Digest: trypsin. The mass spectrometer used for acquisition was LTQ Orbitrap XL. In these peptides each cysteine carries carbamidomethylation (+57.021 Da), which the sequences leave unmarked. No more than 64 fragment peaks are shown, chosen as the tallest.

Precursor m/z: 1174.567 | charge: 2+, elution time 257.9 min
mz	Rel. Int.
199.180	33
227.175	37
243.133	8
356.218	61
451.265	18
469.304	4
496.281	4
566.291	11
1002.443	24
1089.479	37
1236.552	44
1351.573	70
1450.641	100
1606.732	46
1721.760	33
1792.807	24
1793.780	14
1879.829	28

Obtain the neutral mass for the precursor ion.
(m/z − 1.00728) × 2 = 2347.119 Da.

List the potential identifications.
1) IIELSADGVVDFSGTYDDYLR: 99%

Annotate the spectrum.
a2 199.18, b2 227.18, int IE 243.13, b3 356.22, y3 451.27, b4 469.30, y4 566.29, y8 1002.44, y9 1089.48, y10 1236.55, y11 1351.57, y12 1450.64, y14 1606.73, y15 1721.76, y16 1792.81, y17 1879.83